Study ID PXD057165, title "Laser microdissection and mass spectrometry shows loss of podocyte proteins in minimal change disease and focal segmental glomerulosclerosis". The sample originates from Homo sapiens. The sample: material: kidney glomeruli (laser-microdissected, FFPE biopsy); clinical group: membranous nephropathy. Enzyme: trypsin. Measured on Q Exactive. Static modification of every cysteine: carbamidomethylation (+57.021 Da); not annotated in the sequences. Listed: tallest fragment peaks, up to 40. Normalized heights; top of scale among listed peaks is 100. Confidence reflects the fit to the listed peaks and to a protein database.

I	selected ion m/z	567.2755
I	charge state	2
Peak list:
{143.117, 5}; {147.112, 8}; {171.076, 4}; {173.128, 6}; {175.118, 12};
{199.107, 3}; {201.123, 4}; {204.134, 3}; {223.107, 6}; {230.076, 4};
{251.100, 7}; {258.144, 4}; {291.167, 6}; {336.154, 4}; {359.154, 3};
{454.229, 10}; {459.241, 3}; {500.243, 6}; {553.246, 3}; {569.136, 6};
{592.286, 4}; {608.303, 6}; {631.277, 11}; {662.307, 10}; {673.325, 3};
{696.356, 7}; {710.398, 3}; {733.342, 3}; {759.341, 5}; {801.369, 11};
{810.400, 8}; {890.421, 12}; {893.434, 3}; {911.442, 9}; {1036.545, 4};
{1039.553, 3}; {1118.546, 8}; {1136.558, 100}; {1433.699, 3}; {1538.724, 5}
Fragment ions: y1 +K at 147.112; y6 at 662.307; y8 +DL at 890.421; b4 at 359.154; y2-NH3 at 258.144; b5-H2O at 454.229
First choice: SGVDLADSNQK
Conf.: fairly high
Other candidates: none
Backbone bonds with an ion: 4 of 10
Taxon: Homo sapiens
Neutral mass: 1132.536 Da